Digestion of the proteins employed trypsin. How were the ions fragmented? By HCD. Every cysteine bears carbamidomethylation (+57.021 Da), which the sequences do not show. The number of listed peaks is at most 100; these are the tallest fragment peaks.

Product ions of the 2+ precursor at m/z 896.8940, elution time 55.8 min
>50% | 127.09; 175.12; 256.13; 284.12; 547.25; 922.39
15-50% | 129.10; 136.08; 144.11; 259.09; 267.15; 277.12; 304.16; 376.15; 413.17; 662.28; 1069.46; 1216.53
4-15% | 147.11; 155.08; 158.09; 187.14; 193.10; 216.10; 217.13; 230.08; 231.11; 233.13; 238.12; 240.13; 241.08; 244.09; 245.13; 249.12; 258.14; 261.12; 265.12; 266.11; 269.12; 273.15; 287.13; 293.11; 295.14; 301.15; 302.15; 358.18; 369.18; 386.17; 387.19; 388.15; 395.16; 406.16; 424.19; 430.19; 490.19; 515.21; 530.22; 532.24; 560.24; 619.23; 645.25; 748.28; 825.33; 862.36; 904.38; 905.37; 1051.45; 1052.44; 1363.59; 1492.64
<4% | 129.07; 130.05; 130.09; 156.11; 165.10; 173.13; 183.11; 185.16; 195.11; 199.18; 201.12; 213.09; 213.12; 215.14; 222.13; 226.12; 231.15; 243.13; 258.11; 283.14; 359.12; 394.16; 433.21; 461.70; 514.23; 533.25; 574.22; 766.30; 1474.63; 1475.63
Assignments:
* 175.12 = y1+
* 304.16 = y2+
* 433.21 = y3+
* 547.25 = y4+
* 662.28 = y5+
* 825.33 = y6+
* 922.39 = y7+
* 461.70 = y7++
* 1069.46 = y8+
* 1216.53 = y9+
* 1363.59 = y10+
* 1492.64 = y11+
* 301.15 = b2+
* 430.19 = b3+
* 158.09 = y1-NH3+
* 287.13 = y2-NH3+
* 530.22 = y4-NH3+
* 645.25 = y5-NH3+
* 904.38 = y7-H2O+
* 905.37 = y7-NH3+
* 1051.45 = y8-H2O+
* 1052.44 = y8-NH3+
* 1474.63 = y11-H2O+
* 283.14 = b2-H2O+
* 284.12 = b2-NH3+
* 560.24 = b4-NH3+
* 144.11 = a1+
* 273.15 = a2+
* 216.10 = NE-CO internal
* 217.13 = FP-CO internal
* 230.08 = DN internal
* 233.13 = PY-CO internal
* 241.08 = EE-H2O internal
* 244.09 = NE internal
* 245.13 = FP internal
* 249.12 = EF-CO internal
* 259.09 = EE internal
* 261.12 = PY internal
* 267.15 = FF-CO internal
* 277.12 = EF internal
* 295.14 = FF internal
* 359.12 = DNE internal
* 376.15 = PYD internal
* 388.15 = EEF-H2O internal
* 406.16 = EEF internal
* 424.19 = EFF internal
* 490.19 = PYDN internal
* 619.23 = PYDNE internal
* 748.28 = PYDNEE internal
* 136.08 = imm Y
* 1475.63 = y11-H2O+ iso1
Leading candidate: K(+43.01)EEFFFPYDNEER [60%]; alternatively (+43.01)-KEEFFFPYDNEER [30%]